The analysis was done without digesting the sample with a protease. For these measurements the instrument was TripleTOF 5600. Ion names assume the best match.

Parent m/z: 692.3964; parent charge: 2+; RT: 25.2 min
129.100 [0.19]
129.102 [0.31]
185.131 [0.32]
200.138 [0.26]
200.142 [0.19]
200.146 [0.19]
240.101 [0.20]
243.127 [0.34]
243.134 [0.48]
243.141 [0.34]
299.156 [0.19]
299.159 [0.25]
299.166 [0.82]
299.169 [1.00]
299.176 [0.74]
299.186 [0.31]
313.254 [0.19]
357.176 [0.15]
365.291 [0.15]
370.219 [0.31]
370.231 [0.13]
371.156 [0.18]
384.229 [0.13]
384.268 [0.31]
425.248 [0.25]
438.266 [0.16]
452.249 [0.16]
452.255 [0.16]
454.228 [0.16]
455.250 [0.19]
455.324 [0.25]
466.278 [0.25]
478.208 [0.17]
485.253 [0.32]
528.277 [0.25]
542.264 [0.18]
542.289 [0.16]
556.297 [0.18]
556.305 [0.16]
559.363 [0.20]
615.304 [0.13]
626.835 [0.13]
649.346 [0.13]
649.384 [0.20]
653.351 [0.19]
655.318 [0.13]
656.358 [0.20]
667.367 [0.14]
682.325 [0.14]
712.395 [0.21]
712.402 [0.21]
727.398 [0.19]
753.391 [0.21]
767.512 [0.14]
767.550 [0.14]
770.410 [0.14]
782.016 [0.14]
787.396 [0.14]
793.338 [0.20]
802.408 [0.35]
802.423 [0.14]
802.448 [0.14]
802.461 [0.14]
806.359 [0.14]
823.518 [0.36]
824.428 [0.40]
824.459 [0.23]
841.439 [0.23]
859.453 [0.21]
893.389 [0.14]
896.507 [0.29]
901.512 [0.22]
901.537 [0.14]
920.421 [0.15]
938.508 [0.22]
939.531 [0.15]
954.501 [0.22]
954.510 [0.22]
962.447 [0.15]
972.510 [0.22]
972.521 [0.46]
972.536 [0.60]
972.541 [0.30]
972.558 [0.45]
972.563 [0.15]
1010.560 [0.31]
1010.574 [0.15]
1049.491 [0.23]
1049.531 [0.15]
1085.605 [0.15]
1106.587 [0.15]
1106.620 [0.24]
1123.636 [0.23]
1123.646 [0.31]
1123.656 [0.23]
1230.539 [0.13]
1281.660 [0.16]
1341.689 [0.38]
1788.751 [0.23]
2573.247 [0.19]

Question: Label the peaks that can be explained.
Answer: b3 (299.169), y9 (972.536), y2-H2O (243.134), b2 (185.131), b11 (1123.646), b10 (1010.560), b9 (896.507), b11-NH3 (1106.620), y9-H2O (954.510), y8 (901.512), y5-NH3 (542.289), y10 (1085.605), y7 (802.423)

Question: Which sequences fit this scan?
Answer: {"LANIAVDKANLEI": 0.99}